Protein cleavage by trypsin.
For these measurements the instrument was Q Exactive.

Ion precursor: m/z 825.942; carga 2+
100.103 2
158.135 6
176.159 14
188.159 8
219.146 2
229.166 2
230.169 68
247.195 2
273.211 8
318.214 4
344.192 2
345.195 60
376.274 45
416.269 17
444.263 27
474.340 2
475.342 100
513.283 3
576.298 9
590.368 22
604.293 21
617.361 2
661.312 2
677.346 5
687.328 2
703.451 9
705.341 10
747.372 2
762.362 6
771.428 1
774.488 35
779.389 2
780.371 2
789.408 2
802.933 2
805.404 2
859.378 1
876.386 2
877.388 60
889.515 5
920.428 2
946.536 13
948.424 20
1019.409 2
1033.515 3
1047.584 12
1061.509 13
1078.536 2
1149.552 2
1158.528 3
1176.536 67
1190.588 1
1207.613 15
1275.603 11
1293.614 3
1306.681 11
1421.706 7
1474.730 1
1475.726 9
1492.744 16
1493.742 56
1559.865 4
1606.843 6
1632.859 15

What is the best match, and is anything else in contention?
[TMT6plex]-DVC[Carbamidomethyl]TGDALDVK[TMT6plex]
How sure: 99%

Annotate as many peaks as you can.
intact tag (230.169), b1 (345.195), y1 (376.274), a2 (416.269), b2 (444.263), y2 (475.342), a3 (576.298), y3 (590.368), b3 (604.293), a4 (677.346), b4-H2O (687.328), y4 (703.451), b4 (705.341), b5 (762.362), y5 (774.488), b6-H2O (859.378), b6 (877.388), y6 (889.515), a7 (920.428), y7 (946.536), b7 (948.424), a8 (1033.515), y8 (1047.584), b8 (1061.509), b9-H2O (1158.528), b9 (1176.536), y9-NH3 (1190.588), y9 (1207.613), b10 (1275.603), y10 (1306.681)

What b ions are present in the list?
b1, b2, b3, b4, b5, b6, b7, b8, b9 and b10.

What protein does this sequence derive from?
Phosphatidic acid phosphatase type 2/haloperoxidase domain-containing protein (NEMVEDRAFT_v1g14389, A7SMY4), residues 123 to 133.

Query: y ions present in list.
y1, y2, y3, y4, y5, y6, y7, y8, y9 and y10.

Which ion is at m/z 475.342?
The m/z 475.342 peak is y2, meaning the last 2 residues (VK), charge 1+.